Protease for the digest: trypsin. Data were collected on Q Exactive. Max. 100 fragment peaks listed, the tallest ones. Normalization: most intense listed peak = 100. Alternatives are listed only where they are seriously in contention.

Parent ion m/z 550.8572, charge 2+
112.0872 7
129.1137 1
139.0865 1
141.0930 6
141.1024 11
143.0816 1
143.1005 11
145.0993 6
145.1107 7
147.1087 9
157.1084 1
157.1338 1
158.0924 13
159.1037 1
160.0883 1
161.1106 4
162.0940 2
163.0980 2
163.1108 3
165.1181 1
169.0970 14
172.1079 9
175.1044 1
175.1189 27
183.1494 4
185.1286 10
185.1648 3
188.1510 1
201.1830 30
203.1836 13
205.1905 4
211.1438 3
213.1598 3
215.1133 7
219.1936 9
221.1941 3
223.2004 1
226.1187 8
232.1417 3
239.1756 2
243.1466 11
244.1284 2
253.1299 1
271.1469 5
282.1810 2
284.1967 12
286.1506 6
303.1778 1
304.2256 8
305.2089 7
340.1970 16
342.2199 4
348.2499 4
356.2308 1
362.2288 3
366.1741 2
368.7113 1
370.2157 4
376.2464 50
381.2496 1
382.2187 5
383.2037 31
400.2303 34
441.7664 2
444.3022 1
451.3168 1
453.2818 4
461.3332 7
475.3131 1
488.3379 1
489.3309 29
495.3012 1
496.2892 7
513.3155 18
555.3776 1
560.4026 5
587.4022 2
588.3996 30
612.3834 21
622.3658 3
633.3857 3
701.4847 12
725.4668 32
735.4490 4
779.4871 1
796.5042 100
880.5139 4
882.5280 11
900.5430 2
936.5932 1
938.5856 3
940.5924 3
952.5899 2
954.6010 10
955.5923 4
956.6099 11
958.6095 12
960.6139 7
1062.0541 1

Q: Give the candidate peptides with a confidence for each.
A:
#1 (itraq8)-ALVLPAGR	99%

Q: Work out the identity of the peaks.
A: imm R-NH3 = 112.0872; imm R = 129.1137; PA-CO internal = 141.1024; y1-H2O = 157.1084; y1-NH3 = 158.0924; PA internal = 169.0970; y1 = 175.1189; LP-CO internal = 183.1494; LV-CO internal = 185.1648; LP internal = 211.1438; LV internal = 213.1598; y2-NH3 = 215.1133; PAG internal = 226.1187; y2 = 232.1417; LPA internal = 282.1810; y3-NH3 = 286.1506; y3 = 303.1778; a1 = 348.2499; b1 = 376.2464; VLPA internal = 381.2496; y4-H2O = 382.2187; y4-NH3 = 383.2037; y4 = 400.2303; a2 = 461.3332; b2 = 489.3309; y5-NH3 = 496.2892; y5 = 513.3155; a3 = 560.4026; b3 = 588.3996; y6 = 612.3834; b4 = 701.4847; y7 = 725.4668

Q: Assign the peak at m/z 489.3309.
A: m/z 489.3309 is labelled b2, which refers to the first 2 residues (AL), charge 1+.

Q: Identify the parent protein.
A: Collagen alpha-3(VI) chain (COL6A3, P12111), residues 2565 to 2572.